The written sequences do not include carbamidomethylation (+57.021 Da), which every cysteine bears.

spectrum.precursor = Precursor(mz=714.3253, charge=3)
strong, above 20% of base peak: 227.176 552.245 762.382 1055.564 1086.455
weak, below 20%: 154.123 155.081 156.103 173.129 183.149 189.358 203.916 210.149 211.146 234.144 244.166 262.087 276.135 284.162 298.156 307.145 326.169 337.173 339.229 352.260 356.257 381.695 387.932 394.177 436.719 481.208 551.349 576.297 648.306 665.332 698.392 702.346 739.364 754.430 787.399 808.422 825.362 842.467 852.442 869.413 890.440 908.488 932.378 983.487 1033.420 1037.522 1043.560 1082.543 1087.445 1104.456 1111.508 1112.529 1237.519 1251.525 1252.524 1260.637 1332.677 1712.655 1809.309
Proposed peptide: [+43.0058]-VTFCSHGNSAFQPIASSCK (99%)
Molecular formula: C90H137N27O30S2 | Monoisotopic mass: 2139.9466 Da | Intensity explained: 47% | Source protein: YEATS domain-containing protein 2 (YEATS2, Q9ULM3) | Position in protein: 417-435 | Taxon: Homo sapiens | Order not fixed by the main ion series: V1-S9, C18-K19
Fragment matches: {"y2": 307.145, "y3": 394.177, "y4": 481.208, "y5": 552.245, "y6": 665.332, "y7": 762.382, "y7^2": 381.695, "y8": 890.440, "y9": 1037.522, "b9": 1033.420, "b10": 1104.456, "b11": 1251.525, "y6-NH3": 648.306, "y8-H2O^2": 436.719, "b10-H2O": 1086.455, "b10-NH3": 1087.445, "int(PI-CO)": 183.149, "int(PI)": 211.146, "int(FQ)": 276.135, "b11 isotope": 1252.524}

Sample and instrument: Taxonomy: Homo sapiens. The sample: strain: U2OS; treatment: untreated; time: 0 h; extract: His10-SUMO-2 conjugate purification (denaturing). For digestion, trypsin was used. Method used for fragmentation: HCD.